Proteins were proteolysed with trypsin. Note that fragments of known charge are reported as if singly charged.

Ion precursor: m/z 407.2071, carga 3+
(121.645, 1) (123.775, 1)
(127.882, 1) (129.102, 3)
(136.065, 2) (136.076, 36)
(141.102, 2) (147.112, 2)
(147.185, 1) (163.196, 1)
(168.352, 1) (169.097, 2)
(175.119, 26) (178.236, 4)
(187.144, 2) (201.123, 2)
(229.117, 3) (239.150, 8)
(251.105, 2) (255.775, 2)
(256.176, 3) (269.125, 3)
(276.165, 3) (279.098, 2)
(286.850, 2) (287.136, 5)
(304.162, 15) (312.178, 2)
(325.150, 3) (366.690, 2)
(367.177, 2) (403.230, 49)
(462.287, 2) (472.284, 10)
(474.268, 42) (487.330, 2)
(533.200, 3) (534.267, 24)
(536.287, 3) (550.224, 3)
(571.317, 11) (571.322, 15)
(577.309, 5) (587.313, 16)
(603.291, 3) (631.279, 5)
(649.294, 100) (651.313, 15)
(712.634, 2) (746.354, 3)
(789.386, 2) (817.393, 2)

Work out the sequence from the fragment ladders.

For the precursor at m/z 407.2071 in charge state 3+, the neutral mass is 1218.599 Da.

y series, C-terminal residue first, counted from water plus a proton (19.018):
y1 175.119: +156.101 = R
y2 304.162: +129.043 = E
y3 403.230: +99.068 = V
y4 474.268: +71.038 = A
y5 571.322: +97.054 = P
Mass difference, last y ion to MH+: 648.28 = unidentified residues

b series, N-terminal residue first, counted from a proton (1.007):
b2 256.176: +255.169 = a gap that may be R + V (this step gives no order)
b4 534.267: +278.091 = a gap that may be D + Y, or F + M, or M + M(+15.99) (this step gives no order)
b5 649.294: +115.027 = D
b6 746.354: +97.060 = P
b7 817.393: +71.039 = A
Remainder from the last b ion to MH+ minus water: 384.20 = unidentified residues

Partial sequence: [gap 255.169][gap 278.091]DPAVER.

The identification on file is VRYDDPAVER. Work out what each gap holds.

Gap 255.169 -> VR (255.170)
Gap 278.091 -> YD (278.090)
Whole peptide: calculated 1218.599 Da, measured 1218.599.

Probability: 99%
Marked peaks: 175.12 [y1], 304.16 [y2], 403.23 [y3], 474.27 [y4], 571.32 [y5], 256.18 [b2], 534.27 [b4], 649.29 [b5], 325.15 [b5²⁺], 746.35 [b6], 817.39 [b7], 287.14 [y2-NH3], 239.15 [b2-NH3], 631.28 [b5-H2O], 789.39 [a7], 141.10 [int(PA-CO)], 169.10 [int(PA)], 201.12 [int(VE-CO)], 229.12 [int(VE)], 251.11 [int(YD-CO)], 279.10 [int(YD)], 550.22 [int(RYDD)], 136.08 [immonium Y]